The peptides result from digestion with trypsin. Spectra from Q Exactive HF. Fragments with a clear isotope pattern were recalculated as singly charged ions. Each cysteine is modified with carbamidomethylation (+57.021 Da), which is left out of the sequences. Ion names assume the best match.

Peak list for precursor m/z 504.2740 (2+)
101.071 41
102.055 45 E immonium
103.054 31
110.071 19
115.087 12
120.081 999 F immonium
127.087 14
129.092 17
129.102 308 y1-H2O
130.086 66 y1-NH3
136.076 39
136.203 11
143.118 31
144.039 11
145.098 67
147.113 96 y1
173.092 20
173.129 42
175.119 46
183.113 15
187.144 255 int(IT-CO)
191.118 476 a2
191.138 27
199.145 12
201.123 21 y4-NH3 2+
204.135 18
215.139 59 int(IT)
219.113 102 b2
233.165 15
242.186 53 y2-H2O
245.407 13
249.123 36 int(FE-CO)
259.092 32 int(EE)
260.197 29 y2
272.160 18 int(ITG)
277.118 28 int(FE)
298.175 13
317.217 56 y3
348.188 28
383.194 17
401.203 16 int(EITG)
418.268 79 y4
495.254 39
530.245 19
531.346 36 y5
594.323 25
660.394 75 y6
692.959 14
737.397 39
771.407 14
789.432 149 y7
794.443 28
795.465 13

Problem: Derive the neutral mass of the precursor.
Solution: The expression (m/z − 1.00728) × 2 evaluates to 1006.533 Da.

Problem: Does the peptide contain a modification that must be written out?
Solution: No reportable modification.

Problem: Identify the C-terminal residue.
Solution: Lysine [K].

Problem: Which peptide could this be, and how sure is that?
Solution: AFEEITGIK
Certainty: very high, 99%

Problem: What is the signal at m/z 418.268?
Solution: Assignment for m/z 418.268: y4, i.e. the last 4 residues (TGIK), charge 1+.